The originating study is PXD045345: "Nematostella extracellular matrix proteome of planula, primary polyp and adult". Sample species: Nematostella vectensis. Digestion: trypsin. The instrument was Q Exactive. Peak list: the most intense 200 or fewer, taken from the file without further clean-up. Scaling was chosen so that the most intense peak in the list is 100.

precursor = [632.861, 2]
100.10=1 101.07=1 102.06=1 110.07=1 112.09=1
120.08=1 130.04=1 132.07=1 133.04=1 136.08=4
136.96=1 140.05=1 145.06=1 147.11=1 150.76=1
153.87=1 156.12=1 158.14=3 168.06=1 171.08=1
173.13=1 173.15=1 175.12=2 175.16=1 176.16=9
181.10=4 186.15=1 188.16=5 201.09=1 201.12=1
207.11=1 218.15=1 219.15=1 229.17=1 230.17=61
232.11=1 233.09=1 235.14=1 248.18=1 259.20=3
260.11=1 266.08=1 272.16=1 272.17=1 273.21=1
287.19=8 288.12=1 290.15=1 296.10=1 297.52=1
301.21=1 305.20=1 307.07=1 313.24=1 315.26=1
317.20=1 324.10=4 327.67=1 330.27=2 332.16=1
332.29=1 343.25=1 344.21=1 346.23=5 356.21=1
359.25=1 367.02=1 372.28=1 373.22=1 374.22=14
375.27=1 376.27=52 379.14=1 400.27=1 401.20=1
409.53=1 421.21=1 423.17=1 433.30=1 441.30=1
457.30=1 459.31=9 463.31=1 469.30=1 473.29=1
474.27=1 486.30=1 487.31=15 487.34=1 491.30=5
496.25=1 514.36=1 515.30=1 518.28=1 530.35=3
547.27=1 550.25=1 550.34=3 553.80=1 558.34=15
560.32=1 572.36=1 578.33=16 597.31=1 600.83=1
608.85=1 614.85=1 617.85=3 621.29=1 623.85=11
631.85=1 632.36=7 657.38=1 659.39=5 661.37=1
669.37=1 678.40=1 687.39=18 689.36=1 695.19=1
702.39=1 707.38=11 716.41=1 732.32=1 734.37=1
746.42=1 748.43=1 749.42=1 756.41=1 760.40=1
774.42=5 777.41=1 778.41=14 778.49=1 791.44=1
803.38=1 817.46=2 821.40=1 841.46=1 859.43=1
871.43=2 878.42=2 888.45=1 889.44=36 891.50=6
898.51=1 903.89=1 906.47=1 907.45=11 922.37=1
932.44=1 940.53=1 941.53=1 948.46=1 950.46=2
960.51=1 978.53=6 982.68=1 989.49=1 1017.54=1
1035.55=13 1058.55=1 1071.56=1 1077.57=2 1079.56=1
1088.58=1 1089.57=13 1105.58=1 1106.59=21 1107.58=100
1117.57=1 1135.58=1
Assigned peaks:
| m/z | ion |
|---|---|
| 376.27 | y1 |
| 491.30 | y2 |
| 578.33 | y3 |
| 707.38 | y4 |
| 778.41 | y5 |
| 891.50 | y6 |
| 978.53 | y7 |
| 287.19 | b1 |
| 374.22 | b2 |
| 487.31 | b3 |
| 558.34 | b4 |
| 687.39 | b5 |
| 774.42 | b6 |
| 889.44 | b7 |
| 359.25 | y1-NH3 |
| 473.29 | y2-H2O |
| 474.27 | y2-NH3 |
| 560.32 | y3-H2O |
| 689.36 | y4-H2O |
| 760.40 | y5-H2O |
| 960.51 | y7-H2O |
| 356.21 | b2-H2O |
| 469.30 | b3-H2O |
| 669.37 | b5-H2O |
| 756.41 | b6-H2O |
| 871.43 | b7-H2O |
| 259.20 | a1 |
| 346.23 | a2 |
| 459.31 | a3 |
| 530.35 | a4 |
| 659.39 | a5 |
| 746.42 | a6 |
| 623.85 | parent-H2O^2 |
| 173.13 | int SL-CO |
| 201.09 | int AE |
| 201.12 | int SL |
| 272.16 | int SLA |
| 288.12 | int AES |
| 401.20 | int SLAE |
| 102.06 | E immonium |
| 230.17 | intact tag |
Sequences that fit:
1. (+229.16)-GSLAESDK(+229.16), 99%
Modified residues: a TMT 6/10/11-plex tag on the N-terminus and a TMT 6/10/11-plex tag on K8 | Elemental formula: C48[13C]8H95N11[15N]2O19 | Theoretical neutral mass: 1263.7076 Da | Explained intensity: 55% | Bond coverage: 7 of 7 | Protein match: H(+)-transporting two-sector ATPase (NEMVEDRAFT_v1g246966, A7SRN1) | Protein positions: 497-504 | Species: Nematostella vectensis | Measured neutral mass: 1263.707 Da | Residues the ladder does not order: none